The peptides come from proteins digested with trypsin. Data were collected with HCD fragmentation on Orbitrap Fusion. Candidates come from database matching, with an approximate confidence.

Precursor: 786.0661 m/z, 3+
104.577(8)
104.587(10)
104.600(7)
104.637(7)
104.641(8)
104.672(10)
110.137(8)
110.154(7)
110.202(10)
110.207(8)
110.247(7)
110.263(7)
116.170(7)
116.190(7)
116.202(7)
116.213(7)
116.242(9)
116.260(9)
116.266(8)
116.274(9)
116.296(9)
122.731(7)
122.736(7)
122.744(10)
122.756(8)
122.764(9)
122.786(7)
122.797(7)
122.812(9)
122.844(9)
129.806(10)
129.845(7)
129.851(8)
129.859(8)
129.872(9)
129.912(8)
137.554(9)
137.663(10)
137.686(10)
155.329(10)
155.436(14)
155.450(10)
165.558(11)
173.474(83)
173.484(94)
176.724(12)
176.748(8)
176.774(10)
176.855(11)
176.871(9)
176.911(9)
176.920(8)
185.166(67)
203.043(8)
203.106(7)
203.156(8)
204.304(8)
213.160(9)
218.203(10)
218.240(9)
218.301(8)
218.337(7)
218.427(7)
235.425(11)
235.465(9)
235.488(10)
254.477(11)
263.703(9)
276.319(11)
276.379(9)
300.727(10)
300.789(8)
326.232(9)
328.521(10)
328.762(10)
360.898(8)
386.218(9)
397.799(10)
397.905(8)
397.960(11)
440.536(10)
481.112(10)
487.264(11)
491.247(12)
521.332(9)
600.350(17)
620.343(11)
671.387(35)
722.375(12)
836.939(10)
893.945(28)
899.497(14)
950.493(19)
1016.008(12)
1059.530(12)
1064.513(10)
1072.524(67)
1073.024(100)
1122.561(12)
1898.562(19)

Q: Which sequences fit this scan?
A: LVDELDLDREVC(cam)DIAITPNR, near certain

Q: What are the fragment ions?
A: 185.166 [a2], 213.160 [b2], 386.218 [y3], 487.264 [y4], 600.350 [y5], 671.387 [y6], 722.375 [y12^2], 893.945 [y15^2], 899.497 [y8], 950.493 [y16^2], 1059.530 [y9], 1072.524 [y18^2], 1073.024 [y18^2 isotope]